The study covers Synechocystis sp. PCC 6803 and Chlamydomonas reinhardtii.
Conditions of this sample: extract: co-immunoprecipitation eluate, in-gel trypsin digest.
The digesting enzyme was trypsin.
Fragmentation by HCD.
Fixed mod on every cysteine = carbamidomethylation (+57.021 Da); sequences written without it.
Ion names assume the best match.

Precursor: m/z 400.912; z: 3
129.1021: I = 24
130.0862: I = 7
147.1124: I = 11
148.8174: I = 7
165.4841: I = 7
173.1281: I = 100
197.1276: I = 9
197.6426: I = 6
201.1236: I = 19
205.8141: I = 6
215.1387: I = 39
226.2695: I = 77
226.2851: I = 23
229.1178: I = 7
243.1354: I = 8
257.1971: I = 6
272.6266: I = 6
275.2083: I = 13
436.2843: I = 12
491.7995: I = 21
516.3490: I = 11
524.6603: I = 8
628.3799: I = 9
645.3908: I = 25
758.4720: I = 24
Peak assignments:
147.1124 → y1 +K
275.2083 → y2 +K
516.3490 → y4 +QL
645.3908 → y5 +E
758.4720 → y6 +L
436.2843 → y7++ +L
201.1236 → b2 +TV
129.1021 → y1-H2O
130.0862 → y1-NH3
257.1971 → y2-H2O
491.7995 → y8-H2O++
173.1281 → a2
215.1387 → int(EL-CO)
229.1178 → int(VE)
243.1354 → int(EL)
Best hit: TVELLEQLKK (almost certain, 99%)
Molecular formula: C54H97N13O17
Intensity explained: 67%
Bonds covered: 7 of 9
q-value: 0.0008
Protein match: DNA-directed RNA polymerase subunit beta'' (rpoC2, Q7PCJ6)
Location: 138-147
Organism: Chlamydomonas reinhardtii
Residues the ladder does not order: T1-V2, Q7-L8